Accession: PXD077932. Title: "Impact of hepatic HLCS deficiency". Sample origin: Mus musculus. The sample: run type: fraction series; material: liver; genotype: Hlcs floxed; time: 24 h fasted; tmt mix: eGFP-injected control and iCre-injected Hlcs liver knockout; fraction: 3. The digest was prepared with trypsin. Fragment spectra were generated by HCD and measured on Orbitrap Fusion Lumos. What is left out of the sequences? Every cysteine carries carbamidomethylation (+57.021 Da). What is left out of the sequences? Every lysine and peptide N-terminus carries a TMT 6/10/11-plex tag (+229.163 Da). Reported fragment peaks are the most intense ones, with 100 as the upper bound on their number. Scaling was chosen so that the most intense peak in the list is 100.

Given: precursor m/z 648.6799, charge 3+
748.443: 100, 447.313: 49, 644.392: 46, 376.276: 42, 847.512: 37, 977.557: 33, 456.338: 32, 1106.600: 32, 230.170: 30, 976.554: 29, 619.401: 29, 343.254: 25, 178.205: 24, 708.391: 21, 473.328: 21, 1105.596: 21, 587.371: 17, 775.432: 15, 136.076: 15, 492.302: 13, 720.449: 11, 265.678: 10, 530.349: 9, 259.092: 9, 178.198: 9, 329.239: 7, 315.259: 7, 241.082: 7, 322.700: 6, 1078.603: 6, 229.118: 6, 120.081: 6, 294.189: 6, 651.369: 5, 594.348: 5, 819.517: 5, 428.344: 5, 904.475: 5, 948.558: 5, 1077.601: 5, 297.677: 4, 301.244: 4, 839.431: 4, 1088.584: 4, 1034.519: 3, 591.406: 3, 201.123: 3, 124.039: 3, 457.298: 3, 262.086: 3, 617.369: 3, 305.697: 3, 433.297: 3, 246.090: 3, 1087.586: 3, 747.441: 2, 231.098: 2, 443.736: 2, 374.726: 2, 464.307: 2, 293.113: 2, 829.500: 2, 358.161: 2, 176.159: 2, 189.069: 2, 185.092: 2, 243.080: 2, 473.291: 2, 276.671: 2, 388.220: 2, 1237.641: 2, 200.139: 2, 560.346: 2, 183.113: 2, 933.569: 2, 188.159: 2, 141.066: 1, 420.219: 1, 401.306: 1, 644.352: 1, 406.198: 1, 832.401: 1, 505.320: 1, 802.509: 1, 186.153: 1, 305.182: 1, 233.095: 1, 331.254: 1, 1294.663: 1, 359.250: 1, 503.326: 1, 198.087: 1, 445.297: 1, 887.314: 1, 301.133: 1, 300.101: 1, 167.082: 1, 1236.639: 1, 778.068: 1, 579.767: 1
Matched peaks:
136.076 → imm. Y
189.069 → int(MG)
201.123 → int(EV-CO)
229.118 → int(EV)
230.170 → intact tag
231.098 → int(EE-CO)
241.082 → int(EE-H2O)
246.090 → int(MGG)
259.092 → int(EE)
262.086 → int(GGM[+15.9949])
265.678 → y3-CH4SO++
293.113 → int(YE)
297.677 → y3++
315.259 → a1
343.254 → b1
358.161 → int(EVE)
359.250 → y1-NH3
376.276 → y1
388.220 → y6-CH4SO++
406.198 → int(IYE)
420.219 → y6++
428.344 → a2
447.313 → y2
456.338 → b2
530.349 → y3-CH4SO
587.371 → y4-CH4SO
591.406 → a3
594.348 → y3
619.401 → b3
644.392 → y5-CH4SO
651.369 → y4
708.391 → y5
720.449 → a4
748.443 → b4
775.432 → y6-CH4SO
819.517 → a5
829.500 → b5-H2O
839.431 → y6
847.512 → b5
904.475 → y7-CH4SO
948.558 → a6
976.554 → b6
977.557 → b6 M+1
1077.601 → a7
1078.603 → a7 M+1
1087.586 → b7-H2O
1105.596 → b7
1236.639 → b8
1237.641 → b8 M+1
Proposed peptides: {"LIYEVEEMGGM[+15.9949]AK": 0.99}
Monoisotopic mass: 1943.0150 Da | Explained intensity: 77% | Organism: Mus musculus | Precursor neutral mass: 1943.018 Da | Residues whose order the peaks leave open: none